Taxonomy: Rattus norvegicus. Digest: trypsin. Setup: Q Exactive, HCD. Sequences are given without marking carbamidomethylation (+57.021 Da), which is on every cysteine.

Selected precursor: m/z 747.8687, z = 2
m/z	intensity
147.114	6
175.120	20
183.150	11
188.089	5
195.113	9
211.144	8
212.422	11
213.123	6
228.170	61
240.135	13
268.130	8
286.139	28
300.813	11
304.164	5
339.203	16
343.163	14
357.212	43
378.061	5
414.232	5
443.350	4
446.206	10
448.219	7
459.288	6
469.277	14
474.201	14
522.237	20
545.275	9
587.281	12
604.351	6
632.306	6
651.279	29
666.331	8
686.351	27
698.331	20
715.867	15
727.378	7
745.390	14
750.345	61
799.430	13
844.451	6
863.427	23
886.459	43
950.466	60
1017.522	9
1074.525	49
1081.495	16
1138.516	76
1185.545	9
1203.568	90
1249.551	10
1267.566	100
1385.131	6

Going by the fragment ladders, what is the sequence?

Precursor m/z = 747.8687, charge = 2+, neutral mass = 1493.723 Da.

y-ion series, C-terminus onward, starting at 19.018 (water plus a proton):
y1 175.120: +156.102 = R
y2 304.164: +129.044 = E
y4 522.237: +218.073 = a mass that would fit A + M(+15.99), or M + S
y5 651.279: +129.042 = E
y6 750.345: +99.066 = V
y7 863.427: +113.082 = L/I
y8 950.466: +87.039 = S
y9 1081.495: +131.029 = M
y10 1138.516: +57.021 = G
y11 1267.566: +129.050 = E
From: last y ion; to: whole peptide (MH+); difference: 227.16 = a mass that would fit K + V

For the b series, read from the N-terminus and start from a proton (1.007):
b2 228.170: +227.163 = a mass that would fit K + V
b3 357.212: +129.042 = E
b4 414.232: +57.020 = G
b5 545.275: +131.043 = M
b6 632.306: +87.031 = S
b7 745.390: +113.084 = L/I
b8 844.451: +99.061 = V

Partial sequence: [227.163 Da]EGMSLVE[218.073 Da]ER. L is written for L/I.

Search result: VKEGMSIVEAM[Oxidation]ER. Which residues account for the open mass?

227.163 Da is VK, whose residues add up to 227.163.
218.073 Da is AM[Oxidation], whose residues add up to 218.073.
Its calculated mass is 1493.722 Da, and the precursor gives 1493.723.

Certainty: 0.99
Peak labels:
y1 175.120
y2 304.164
y4 522.237
y5 651.279
y6 750.345
y7 863.427
y8 950.466
y9 1081.495
y10 1138.516
y11 1267.566
y12++ 698.331
b2 228.170
b3 357.212
b4 414.232
b5 545.275
b6 632.306
b7 745.390
b8 844.451
y7-CH4SO 799.430
y8-CH4SO 886.459
y10-CH4SO 1074.525
y11-CH4SO 1203.568
y11-H2O 1249.551
y12-CH4SO++ 666.331
b2-NH3 211.144
b3-H2O 339.203
b7-H2O 727.378
b11-H2O++ 587.281
parent-CH4SO++ 715.867
internal KEGM 446.206